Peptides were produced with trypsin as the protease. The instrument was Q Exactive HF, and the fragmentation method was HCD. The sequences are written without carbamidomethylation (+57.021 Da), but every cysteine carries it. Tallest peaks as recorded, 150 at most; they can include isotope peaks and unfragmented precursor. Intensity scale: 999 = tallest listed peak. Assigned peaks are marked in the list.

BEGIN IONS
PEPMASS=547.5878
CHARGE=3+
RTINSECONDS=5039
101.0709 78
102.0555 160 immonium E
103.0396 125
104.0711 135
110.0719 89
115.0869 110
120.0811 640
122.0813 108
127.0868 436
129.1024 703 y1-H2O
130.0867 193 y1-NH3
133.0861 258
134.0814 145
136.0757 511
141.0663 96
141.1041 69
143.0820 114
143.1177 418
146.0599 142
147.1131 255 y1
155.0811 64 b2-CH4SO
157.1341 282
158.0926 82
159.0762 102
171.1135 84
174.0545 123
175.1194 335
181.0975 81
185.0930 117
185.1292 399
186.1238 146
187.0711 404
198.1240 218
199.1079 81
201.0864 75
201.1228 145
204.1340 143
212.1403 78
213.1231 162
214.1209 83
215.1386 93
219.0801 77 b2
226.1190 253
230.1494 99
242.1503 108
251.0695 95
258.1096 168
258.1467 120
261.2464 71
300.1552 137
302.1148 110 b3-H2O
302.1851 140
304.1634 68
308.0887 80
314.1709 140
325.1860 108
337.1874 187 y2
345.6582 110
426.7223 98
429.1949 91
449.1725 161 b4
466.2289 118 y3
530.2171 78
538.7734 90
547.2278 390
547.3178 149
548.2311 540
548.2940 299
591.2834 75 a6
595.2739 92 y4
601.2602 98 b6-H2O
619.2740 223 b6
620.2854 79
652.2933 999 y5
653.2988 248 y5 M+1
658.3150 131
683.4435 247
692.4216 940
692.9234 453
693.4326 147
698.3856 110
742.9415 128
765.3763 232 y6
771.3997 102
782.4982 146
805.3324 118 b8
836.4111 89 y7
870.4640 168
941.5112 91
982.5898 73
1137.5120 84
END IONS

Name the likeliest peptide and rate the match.
M(ox)ATEVAADALGEEW(kyn)K
Conf.: 90%